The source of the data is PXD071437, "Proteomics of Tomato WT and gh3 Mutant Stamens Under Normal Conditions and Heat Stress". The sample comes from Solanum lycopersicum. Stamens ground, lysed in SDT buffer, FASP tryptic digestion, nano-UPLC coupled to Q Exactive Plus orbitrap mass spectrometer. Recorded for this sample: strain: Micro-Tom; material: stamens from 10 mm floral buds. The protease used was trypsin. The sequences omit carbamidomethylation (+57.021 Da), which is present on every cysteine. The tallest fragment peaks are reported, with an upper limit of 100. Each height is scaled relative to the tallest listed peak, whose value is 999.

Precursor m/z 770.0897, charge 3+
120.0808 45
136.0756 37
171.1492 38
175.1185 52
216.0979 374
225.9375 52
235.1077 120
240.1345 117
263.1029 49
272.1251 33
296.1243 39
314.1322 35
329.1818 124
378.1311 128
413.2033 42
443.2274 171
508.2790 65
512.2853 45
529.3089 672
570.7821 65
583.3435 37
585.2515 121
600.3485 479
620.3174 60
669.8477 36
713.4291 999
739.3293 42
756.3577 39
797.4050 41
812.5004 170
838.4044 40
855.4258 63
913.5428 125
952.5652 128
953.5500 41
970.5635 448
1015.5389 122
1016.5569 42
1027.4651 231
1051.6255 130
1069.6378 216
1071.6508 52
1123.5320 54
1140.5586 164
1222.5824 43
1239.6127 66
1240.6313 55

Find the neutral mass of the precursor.
In daltons, 2307.247, from (m/z − 1.00728) × 3.

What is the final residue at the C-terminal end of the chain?
Residue: arginine (R).

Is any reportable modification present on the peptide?
No, none to report.

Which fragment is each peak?
175.1185 y1 +R, 529.3089 y5, 600.3485 y6 +A, 713.4291 y7 +L, 812.5004 y8 +V, 913.5428 y9 +T, 970.5635 y10 +G, 1069.6378 y11 +V, 216.0979 b2 +TN, 329.1818 b3 +L, 443.2274 b4 +N, 756.3577 b7 +PSE, 855.4258 b8 +V, 1027.4651 b10 +GD, 1140.5586 b11 +I, 1239.6127 b12 +V, 512.2853 y5-NH3, 952.5652 y10-H2O, 953.5500 y10-NH3, 1051.6255 y11-H2O, 739.3293 b7-NH3, 838.4044 b8-NH3, 1123.5320 b11-NH3, 1222.5824 b12-NH3, 272.1251 VGD internal, 296.1243 PSE-H2O internal, 314.1322 PSE internal, 413.2033 PSEV internal, 585.2515 PSEVGD internal

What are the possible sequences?
TNLNPSEVGDIVVGTVLAPGSIR (99%)

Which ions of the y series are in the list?
y1, y5, y6, y7, y8, y9, y10 and y11.

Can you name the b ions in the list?
b2, b3, b4, b7, b8, b10, b11 and b12.

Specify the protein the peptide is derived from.
acetyl-CoA C-acyltransferase (A0A3Q7I392), residues 140 to 162.

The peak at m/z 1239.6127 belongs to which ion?
Ion b12 is the peak at m/z 1239.6127: the first 12 residues (TNLNPSEVGDIV), charge 1+.